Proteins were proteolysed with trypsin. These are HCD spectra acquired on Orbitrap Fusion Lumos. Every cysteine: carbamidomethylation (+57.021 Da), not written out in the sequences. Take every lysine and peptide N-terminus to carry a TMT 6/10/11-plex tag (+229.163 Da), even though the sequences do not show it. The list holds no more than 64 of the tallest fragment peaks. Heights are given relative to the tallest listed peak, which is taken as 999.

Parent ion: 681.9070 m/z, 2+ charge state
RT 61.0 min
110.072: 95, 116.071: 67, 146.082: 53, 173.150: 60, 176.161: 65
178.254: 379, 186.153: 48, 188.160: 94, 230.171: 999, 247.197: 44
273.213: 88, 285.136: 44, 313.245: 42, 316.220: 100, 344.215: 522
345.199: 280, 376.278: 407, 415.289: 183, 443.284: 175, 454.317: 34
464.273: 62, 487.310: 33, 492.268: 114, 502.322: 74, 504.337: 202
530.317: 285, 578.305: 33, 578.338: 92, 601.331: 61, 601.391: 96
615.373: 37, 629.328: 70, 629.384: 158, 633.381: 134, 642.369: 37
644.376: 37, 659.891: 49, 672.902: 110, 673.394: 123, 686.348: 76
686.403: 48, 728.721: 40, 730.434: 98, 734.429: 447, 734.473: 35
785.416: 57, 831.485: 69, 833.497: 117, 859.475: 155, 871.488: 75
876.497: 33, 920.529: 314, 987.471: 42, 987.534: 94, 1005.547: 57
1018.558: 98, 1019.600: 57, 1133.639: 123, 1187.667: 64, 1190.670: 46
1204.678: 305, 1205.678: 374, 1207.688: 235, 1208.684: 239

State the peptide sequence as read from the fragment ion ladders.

The precursor appears at m/z 681.9070 with charge 2+; its neutral mass is 1361.799 Da.

y series, C-terminal residue first, counted from water plus a proton (19.018):
y1 376.278: +357.260 = K(+229.16)
y2 504.337: +128.059 = Q
y3 633.381: +129.044 = E
y4 734.429: +101.048 = T
y5 833.497: +99.068 = V
y6 920.529: +87.032 = S
y7 1019.600: +99.071 = V
The last y ion falls 343.21 short of MH+, which corresponds to N with the terminal +229.16

b series, read from the N-terminus, beginning at a proton (1.007):
b1 344.215: +343.208 = N with the terminal +229.16
b2 443.284: +99.069 = V
b3 530.317: +87.033 = S
b4 629.384: +99.067 = V
b5 730.434: +101.050 = T
b6 859.475: +129.041 = E
b7 987.534: +128.059 = Q
MH+ - H2O - last b ion: 357.26 = K(+229.16)

The matched sequence, NVSVTEQK, has a theoretical mass of 1361.792 Da.

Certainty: 0.99
Annotated peaks:
* 376.278 = y(1)
* 504.337 = y(2)
* 633.381 = y(3)
* 734.429 = y(4)
* 833.497 = y(5)
* 920.529 = y(6)
* 1019.600 = y(7)
* 344.215 = b(1)
* 443.284 = b(2)
* 530.317 = b(3)
* 629.384 = b(4)
* 730.434 = b(5)
* 859.475 = b(6)
* 987.534 = b(7)
* 487.310 = y(2)-NH3
* 615.373 = y(3)-H2O
* 316.220 = a(1)
* 415.289 = a(2)
* 502.322 = a(3)
* 601.391 = a(4)
* 831.485 = a(6)
* 672.902 = precursor-H2O^2
* 673.394 = precursor-NH3^2
* 230.171 = whole tag
Likely also present: DFHGVSDK (2+, m/z 681.88): b(2) 492.268, y(3) 578.338, b(3) 629.328, b(4) 686.348, b(5) 785.416, y(6) 871.488, y(7) 1018.558